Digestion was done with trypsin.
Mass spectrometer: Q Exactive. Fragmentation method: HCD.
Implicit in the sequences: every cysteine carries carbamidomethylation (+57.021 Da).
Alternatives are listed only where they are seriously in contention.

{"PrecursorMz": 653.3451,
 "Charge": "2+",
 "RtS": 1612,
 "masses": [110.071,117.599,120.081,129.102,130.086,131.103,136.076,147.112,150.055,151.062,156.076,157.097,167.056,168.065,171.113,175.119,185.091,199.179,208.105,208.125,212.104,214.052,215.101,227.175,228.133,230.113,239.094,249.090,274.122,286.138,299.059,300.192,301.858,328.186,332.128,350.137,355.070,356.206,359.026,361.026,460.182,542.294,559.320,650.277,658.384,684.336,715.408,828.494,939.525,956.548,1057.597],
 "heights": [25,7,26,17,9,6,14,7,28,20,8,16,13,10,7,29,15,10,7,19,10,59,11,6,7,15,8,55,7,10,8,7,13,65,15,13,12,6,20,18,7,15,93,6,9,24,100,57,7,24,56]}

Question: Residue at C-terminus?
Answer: Arginine, written R.

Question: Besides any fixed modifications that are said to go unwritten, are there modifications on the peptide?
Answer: Yes (oxidation on M2).

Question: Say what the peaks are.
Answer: 175.119 y(1); 559.320 y(5); 658.384 y(6); 715.408 y(7); 828.494 y(8); 956.548 y(9); 1057.597 y(10); 249.090 b(2); 350.137 b(3); 542.294 y(5)-NH3; 939.525 y(9)-NH3; 185.091 b(2)-CH4SO; 286.138 b(3)-CH4SO; 332.128 b(3)-H2O; 460.182 b(4)-H2O; 129.102 int. GV-CO; 157.097 int. GV; 171.113 int. LG; 212.104 int. TQ-H2O; 230.113 int. TQ

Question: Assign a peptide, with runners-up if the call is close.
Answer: TM[Oxidation]TQLGVPSTVR - 99%

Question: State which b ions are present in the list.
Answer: b2 and b3.

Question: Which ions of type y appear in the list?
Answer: y1, y5, y6, y7, y8, y9 and y10.